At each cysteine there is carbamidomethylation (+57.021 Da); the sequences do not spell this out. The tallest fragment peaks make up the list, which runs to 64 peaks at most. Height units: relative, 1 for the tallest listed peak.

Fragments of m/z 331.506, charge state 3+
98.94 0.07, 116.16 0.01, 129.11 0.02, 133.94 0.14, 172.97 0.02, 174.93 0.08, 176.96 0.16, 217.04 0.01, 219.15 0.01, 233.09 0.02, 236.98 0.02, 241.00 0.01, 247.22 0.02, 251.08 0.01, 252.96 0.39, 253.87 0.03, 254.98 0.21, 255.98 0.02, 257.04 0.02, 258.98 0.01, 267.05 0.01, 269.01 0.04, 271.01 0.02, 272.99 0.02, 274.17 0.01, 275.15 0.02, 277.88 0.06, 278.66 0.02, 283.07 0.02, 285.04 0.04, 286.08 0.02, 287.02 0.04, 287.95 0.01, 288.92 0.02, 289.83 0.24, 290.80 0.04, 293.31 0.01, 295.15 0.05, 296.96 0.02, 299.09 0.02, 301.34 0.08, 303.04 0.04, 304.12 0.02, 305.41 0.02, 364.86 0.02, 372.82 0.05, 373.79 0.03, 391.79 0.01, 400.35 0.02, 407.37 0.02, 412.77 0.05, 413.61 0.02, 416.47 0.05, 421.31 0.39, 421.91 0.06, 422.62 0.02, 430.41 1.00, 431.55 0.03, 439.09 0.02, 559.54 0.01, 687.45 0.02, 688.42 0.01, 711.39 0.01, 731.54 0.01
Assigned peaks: y1 at 133.94, b2 at 172.97, b5-18^2 at 254.98, b3 at 301.34, b8-18^2 at 421.31, b8^2 at 430.41
Best hit: DGKKPGYLD
Reliability: highly likely, 95%
Chemical formula: C44H69N11O15
Cleavages seen: 3 of 8
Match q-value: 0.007
Protein: Glucose-6-phosphate 1-dehydrogenase (zwf1, O00091)

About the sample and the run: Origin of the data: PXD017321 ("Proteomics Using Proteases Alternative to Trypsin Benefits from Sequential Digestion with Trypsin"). Species sampled: Schizosaccharomyces pombe OY26. Sample details: strain: oy26; material: whole cell lysate; extract: in-gel digest with AspN. Proteins were digested with Asp-N. Fragmentation: CID; instrument: LTQ Orbitrap Elite. Fragment masses are of low resolution, good to about 0.5 m/z.